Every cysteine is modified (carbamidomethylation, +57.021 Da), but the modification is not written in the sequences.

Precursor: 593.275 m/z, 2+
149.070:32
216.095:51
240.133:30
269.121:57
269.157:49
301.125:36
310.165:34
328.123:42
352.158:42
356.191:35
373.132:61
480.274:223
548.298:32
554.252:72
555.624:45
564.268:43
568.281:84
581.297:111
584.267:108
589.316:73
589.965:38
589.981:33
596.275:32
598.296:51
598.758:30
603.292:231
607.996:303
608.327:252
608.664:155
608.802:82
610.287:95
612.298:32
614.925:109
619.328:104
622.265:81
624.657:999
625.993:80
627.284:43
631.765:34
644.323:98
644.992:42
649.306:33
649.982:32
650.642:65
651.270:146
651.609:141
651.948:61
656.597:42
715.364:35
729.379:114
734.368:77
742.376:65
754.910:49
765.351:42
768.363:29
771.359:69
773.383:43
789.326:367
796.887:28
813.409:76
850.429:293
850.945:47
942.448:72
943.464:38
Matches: {"NEEAGSELSHL": "65%"}
Observed mass: 1184.535 Da
Identified fragments:
precursor-H2O²⁺	584.267
y8	813.409
y9	942.448
y7	742.376
b3	373.132
a2	216.095
y2	269.157
y3	356.191

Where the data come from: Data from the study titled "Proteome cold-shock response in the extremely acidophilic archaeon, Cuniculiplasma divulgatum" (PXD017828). Sample organism: Cuniculiplasma divulgatum. Conditions of this sample: strain: S5 (JCM 30642T); material: cells; medium: modified DSMZ medium 88. enzyme=trypsin.